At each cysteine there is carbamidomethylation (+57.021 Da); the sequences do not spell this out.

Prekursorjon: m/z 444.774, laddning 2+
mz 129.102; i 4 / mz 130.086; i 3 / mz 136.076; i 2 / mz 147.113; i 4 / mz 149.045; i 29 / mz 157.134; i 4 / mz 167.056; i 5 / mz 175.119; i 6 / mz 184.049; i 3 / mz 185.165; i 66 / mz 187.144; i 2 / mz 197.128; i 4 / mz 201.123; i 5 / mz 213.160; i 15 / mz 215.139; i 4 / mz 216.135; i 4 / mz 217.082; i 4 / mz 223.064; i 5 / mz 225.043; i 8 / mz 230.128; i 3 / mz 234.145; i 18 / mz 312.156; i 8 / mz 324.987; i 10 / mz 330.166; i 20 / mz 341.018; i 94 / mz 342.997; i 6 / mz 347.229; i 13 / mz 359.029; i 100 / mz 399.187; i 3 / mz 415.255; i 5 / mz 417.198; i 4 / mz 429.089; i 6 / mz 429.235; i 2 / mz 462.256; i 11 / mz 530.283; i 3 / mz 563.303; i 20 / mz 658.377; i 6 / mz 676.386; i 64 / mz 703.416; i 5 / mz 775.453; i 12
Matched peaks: 147.113 [y1 +K]; 234.145 [y2 +S]; 347.229 [y3 +L]; 462.256 [y4 +D]; 563.303 [y5 +T]; 676.386 [y6 +L]; 775.453 [y7 +V]; 213.160 [b2 +LV]; 129.102 [y1-H2O]; 130.086 [y1-NH3]; 216.135 [y2-H2O]; 658.377 [y6-H2O]; 185.165 [a2]; 312.156 [internal-LTD-H2O]; 330.166 [internal-LTD]; 417.198 [internal-TDLS]; 429.235 [internal-VLTD]
Candidates, best first:
  LVLTDLSK (99%)
Modifications: none; Intensity explained: 46%; Protein match: Probable oxidoreductase (Rv2129c, O33263); Taxon: Mycobacterium tuberculosis; Precursor neutral mass: 887.533 Da

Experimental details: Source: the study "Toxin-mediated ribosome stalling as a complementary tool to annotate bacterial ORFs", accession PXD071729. Derived from Mycobacterium tuberculosis H37Rv. Protease for the digest: trypsin. Instrument | Orbitrap Eclipse.